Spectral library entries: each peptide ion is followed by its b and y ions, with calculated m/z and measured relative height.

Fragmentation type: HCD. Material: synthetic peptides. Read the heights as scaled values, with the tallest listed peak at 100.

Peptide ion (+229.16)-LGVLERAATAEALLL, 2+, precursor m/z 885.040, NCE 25
245.186: 8 = y2+
343.254: 6 = b1+
358.270: 1 = y3+
400.276: 1 = b2+
499.344: 3 = b3+
520.327: 1 = b8++
606.369: 2 = b10++
612.428: 1 = b4+
670.890: 14 = b11++
706.409: 28 = b12++
741.471: 3 = b5+
762.951: 92 = b13++
819.493: 100 = b14++
897.572: 1 = b6+
1028.610: 2 = y10+
1039.646: 1 = b8+
1140.694: 1 = b9+
1211.731: 1 = b10+
1270.737: 2 = y12+
1340.774: 2 = b11+
1411.811: 3 = b12+
1426.826: 3 = y14+
1524.895: 2 = b13+

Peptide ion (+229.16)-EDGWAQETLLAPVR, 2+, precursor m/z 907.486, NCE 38
175.119: 59 = y1+
274.187: 2 = y2+
359.213: 42 = b1+
371.240: 39 = y3+
442.277: 25 = y4+
474.240: 100 = b2+
531.261: 28 = b3+
555.361: 10 = y5+
668.445: 8 = y6+
717.341: 33 = b4+
769.493: 18 = y7+
788.378: 25 = b5+
898.536: 9 = y8+
916.436: 16 = b6+
1026.594: 7 = y9+
1045.479: 11 = b7+
1097.631: 12 = y10+
1146.526: 12 = b8+
1259.611: 7 = b9+
1283.711: 3 = y11+
1340.732: 22 = y12+
1372.695: 4 = b10+
1443.732: 2 = b11+
1455.759: 5 = y13+
1639.853: 1 = b13+

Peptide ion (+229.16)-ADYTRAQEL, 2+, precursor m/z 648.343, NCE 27
132.102: 4 = y1+
261.145: 5 = y2+
301.207: 13 = b1+
416.234: 98 = b2+
418.727: 24 = b5++
454.245: 14 = b6++
518.275: 19 = b7++
579.298: 11 = b3+
582.796: 100 = b8++
680.345: 12 = b4+
717.389: 6 = y6+
880.452: 78 = y7+
995.479: 15 = y8+

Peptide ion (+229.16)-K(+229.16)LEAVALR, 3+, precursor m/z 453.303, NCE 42
175.119: 100 = y1+
288.203: 16 = y2+
294.218: 14 = b1++
350.760: 6 = b2++
359.240: 9 = y3+
415.281: 62 = b3++
450.800: 60 = b4++
500.334: 32 = b5++
529.346: 18 = y5+
535.852: 10 = b6++
587.428: 3 = b1+
658.388: 11 = y6+
771.472: 14 = y7+
829.555: 5 = b3+
900.592: 4 = b4+

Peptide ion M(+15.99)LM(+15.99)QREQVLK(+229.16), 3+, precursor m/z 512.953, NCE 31
245.184: 7 = y2++
261.127: 15 = b2+
346.665: 2 = b5++
376.276: 80 = y1+
408.162: 5 = b3+
411.186: 5 = b6++
475.215: 26 = b7++
489.360: 91 = y2+
501.319: 18 = y6++
524.749: 2 = b8++
565.348: 56 = y7++
588.428: 25 = y3+
638.866: 100 = y8++
695.408: 25 = y9++
716.487: 4 = y4+
821.364: 6 = b6+
845.529: 4 = y5+
949.423: 9 = b7+
1048.491: 3 = b8+

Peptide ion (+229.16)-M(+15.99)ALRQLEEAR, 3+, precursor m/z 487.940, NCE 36
175.119: 39 = y1+
246.156: 100 = y2+
309.166: 1 = y5++
359.218: 4 = b4++
375.199: 20 = y3+
377.206: 4 = b1+
423.247: 2 = b5++
448.243: 11 = b2+
451.246: 3 = y7++
479.789: 2 = b6++
504.241: 28 = y4+
507.788: 7 = y8++
543.307: 46 = y9++
544.310: 16 = b7++
561.327: 4 = b3+
608.831: 11 = b8++
617.325: 24 = y5+
644.350: 2 = b9++
745.384: 22 = y6+

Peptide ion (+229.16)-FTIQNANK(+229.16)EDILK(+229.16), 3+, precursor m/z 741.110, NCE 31
376.276: 29 = y1+
377.239: 26 = b1+
478.286: 17 = b2+
489.360: 18 = y2+
591.370: 13 = b3+
602.444: 49 = y3+
659.411: 13 = y7++
688.409: 15 = b8++
694.929: 10 = y8++
717.471: 17 = y4+
719.429: 14 = b4+
751.951: 16 = y9++
752.930: 25 = b9++
810.443: 100 = b10++
815.980: 23 = y10++
833.472: 9 = b5+
846.513: 11 = y5+
866.985: 20 = b11++
872.522: 17 = y11++
904.509: 7 = b6+
923.046: 42 = y12++
923.527: 50 = b12++
1018.552: 6 = b7+
1317.814: 2 = y7+
1388.851: 2 = y8+

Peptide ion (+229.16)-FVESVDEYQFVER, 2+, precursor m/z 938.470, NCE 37
175.119: 89 = y1+
304.162: 10 = y2+
377.239: 100 = b1+
403.230: 10 = y3+
476.307: 47 = b2+
550.298: 13 = y4+
605.350: 52 = b3+
678.357: 9 = y5+
692.382: 42 = b4+
791.450: 24 = b5+
841.420: 40 = y6+
906.477: 74 = b6+
970.463: 91 = y7+
1035.520: 72 = b7+
1085.490: 18 = y8+
1184.558: 10 = y9+
1198.583: 22 = b8+
1271.590: 35 = y10+
1326.641: 17 = b9+
1400.633: 23 = y11+
1473.710: 3 = b10+
1499.701: 31 = y12+

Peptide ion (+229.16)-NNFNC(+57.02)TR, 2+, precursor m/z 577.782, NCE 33
175.119: 98 = y1+
276.167: 24 = y2+
344.213: 39 = b1+
436.197: 19 = y3+
458.256: 70 = b2+
550.240: 25 = y4+
605.324: 65 = b3+
697.309: 30 = y5+
719.367: 100 = b4+
811.352: 59 = y6+
879.398: 55 = b5+
980.446: 49 = b6+